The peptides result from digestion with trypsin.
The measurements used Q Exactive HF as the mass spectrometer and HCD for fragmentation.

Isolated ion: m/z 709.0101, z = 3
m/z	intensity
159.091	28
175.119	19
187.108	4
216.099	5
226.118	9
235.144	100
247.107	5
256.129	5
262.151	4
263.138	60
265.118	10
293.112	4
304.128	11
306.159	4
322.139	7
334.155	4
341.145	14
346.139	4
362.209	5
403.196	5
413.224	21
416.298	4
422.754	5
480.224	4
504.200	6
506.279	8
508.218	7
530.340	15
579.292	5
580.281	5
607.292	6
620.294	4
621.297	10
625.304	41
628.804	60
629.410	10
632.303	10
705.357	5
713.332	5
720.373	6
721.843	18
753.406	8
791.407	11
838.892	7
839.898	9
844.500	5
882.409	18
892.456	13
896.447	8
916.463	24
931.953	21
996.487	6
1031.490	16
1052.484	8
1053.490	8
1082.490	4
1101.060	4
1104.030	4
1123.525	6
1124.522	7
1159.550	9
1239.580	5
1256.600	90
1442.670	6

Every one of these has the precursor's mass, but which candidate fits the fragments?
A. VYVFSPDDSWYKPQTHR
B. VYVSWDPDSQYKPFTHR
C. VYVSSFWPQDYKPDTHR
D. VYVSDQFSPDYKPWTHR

It is C, VYVSSFWPQDYKPDTHR. Totals of matched b and y ions: 6 for A, 7 for B, 16 for C and 7 for D.

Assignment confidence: 99%
Peak labels: imm. W = 159.09; y1 = 175.12; internal-VS = 187.11; internal-PQ = 226.12; a2 = 235.14; b2 = 263.14; internal-SSF-H2O = 304.13; internal-FW-CO = 306.16; internal-SSF = 322.14; internal-FW = 334.16; internal-PQD = 341.15; b3 = 362.21; y3 = 413.22; internal-SSFW = 508.22; y9^2 = 580.28; y5-H2O = 607.29; y10-NH3^2 = 620.29; y5 = 625.30; y10^2 = 628.80; internal-PQDYK = 632.30; y11-NH3^2 = 713.33; y11^2 = 721.84; y6 = 753.41; y13^2 = 838.89; y14^2 = 882.41; y7 = 916.46; y8 = 1031.49; y9 = 1159.55; y10-NH3 = 1239.58; y10 = 1256.60; y11 = 1442.67